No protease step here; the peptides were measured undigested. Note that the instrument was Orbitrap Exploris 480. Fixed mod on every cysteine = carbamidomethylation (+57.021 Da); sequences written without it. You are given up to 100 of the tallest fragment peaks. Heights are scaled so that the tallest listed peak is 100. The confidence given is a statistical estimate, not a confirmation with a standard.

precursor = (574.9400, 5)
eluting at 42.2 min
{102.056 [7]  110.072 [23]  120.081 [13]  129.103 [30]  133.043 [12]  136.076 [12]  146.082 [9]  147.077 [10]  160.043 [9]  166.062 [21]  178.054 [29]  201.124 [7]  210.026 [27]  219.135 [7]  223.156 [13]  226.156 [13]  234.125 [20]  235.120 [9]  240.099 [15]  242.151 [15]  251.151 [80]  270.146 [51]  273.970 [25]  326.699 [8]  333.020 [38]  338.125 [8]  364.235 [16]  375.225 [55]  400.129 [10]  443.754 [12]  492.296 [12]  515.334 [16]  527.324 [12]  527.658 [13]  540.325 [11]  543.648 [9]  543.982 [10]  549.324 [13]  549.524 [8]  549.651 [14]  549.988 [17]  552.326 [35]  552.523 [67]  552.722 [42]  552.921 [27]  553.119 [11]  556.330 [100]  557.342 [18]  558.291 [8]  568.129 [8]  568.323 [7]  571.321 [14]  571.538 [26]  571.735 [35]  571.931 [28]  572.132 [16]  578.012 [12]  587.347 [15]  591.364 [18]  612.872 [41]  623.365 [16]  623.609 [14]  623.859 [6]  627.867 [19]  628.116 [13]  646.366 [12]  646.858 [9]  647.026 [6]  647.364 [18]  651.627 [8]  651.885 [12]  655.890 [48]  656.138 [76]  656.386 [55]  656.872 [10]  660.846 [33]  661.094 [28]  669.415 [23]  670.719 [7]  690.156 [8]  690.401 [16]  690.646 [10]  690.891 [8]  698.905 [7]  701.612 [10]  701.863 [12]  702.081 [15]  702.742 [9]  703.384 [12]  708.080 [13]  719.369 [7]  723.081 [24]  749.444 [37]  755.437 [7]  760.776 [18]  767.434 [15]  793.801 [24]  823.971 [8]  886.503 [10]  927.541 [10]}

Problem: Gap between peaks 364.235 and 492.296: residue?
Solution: Gap: 128.061 | Match: glutamine (Q) | Residue mass: 128.059

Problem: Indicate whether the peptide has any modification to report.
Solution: The answer is no.

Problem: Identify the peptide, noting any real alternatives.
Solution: LHLQVLSTRNENKLLPKHPHLVRQ
Match confidence: 0.99

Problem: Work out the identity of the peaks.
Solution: y1 (147.08), y4 (515.33), y5++ (326.70), y6 (749.44), y6++ (375.23), y7 (886.50), y7++ (443.75), y9++ (556.33), y10++ (612.87), y11++ (669.42), y13+++ (527.32), y18+++ (723.08), y19+++ (760.78), y20+++ (793.80), y23^5 (552.33), b2 (251.15), b3 (364.24), b4 (492.30), b5 (591.36), b11++ (646.37), b12++ (703.38), b13++ (767.43), b14++ (823.97), b14+++ (549.65), b15+++ (587.35), b18+++ (708.08), a2 (223.16), p-NH3^5 (571.54), imm(E) (102.06), imm(H) (110.07), y13+++ isotope (527.66), b14+++ isotope (549.99), y23^5 isotope (552.52), y23^5 2nd isotope (552.72), y23^5 3rd isotope (552.92), p-NH3^5 isotope (571.74), p-NH3^5 2nd isotope (571.93), p-NH3^5 3rd isotope (572.13)